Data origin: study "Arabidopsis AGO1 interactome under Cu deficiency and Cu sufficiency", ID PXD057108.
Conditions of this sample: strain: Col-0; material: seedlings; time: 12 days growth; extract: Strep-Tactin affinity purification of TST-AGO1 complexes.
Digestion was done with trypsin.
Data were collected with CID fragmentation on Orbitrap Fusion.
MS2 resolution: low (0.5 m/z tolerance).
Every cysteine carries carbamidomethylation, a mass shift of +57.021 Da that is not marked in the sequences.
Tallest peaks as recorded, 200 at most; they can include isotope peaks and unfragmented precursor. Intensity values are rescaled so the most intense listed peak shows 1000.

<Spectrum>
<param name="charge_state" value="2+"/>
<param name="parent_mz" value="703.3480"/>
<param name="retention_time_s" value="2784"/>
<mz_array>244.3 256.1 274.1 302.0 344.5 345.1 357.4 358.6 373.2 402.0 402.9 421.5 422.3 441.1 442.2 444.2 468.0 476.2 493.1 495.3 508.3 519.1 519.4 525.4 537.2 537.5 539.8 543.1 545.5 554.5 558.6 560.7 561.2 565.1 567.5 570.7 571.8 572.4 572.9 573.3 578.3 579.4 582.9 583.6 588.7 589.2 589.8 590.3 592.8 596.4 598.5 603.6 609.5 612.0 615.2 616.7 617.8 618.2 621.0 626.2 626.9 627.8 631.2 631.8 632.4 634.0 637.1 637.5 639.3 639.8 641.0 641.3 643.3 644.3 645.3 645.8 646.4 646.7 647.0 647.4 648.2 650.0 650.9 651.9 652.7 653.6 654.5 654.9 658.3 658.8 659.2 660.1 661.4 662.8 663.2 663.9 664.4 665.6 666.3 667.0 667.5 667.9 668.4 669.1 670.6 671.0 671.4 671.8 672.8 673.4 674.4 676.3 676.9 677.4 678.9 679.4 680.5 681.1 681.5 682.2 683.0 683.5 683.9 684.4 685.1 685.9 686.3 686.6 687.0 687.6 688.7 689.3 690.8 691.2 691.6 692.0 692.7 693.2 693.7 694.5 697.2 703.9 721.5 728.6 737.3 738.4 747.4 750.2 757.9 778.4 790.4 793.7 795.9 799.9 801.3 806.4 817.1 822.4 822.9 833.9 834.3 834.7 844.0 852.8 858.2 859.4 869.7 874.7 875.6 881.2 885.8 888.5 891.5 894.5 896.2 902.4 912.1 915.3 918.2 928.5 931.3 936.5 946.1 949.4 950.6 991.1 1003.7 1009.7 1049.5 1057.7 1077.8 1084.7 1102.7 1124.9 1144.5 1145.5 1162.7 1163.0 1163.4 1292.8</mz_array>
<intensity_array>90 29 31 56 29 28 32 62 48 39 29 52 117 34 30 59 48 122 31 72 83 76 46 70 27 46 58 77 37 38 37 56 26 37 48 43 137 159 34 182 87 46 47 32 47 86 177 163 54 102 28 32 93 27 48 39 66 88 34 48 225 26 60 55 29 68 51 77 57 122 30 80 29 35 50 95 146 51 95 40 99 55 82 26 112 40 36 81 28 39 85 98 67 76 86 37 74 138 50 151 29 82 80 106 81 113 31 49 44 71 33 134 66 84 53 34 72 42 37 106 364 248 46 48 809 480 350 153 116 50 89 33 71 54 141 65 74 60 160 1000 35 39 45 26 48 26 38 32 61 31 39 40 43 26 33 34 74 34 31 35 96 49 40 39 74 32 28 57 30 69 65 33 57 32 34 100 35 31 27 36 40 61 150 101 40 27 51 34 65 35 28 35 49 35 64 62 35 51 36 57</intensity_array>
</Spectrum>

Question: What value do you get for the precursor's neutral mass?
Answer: Taking the proton mass 1.00728 off the m/z and then multiplying by 2 gives 1404.681 Da.

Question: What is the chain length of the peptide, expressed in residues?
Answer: Length: 13 residues.

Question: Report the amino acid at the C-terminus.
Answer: That is lysine (K).

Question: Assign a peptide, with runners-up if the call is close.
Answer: IGGTQDMMQSLPK (confident)

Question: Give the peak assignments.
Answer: 244.3 [y2], 444.2 [y4], 572.4 [y5], 589.8 [y10^2], 647.0 [y12^2], 694.5 [p-H2O^2], 834.3 [b8 or y7], 949.4 [y8], 950.6 [y8 isotope], 1049.5 [b10]

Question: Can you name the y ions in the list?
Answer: y2, y4, y5, y8, y10 and y12.

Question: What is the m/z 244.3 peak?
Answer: The peak at m/z 244.3 is y2: the last 2 residues (PK), charge 1+.

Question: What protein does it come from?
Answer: Pumilio homolog 5 (APUM5, Q9LJX4), residues 350 to 362 (other genes whose proteins hold it: 3).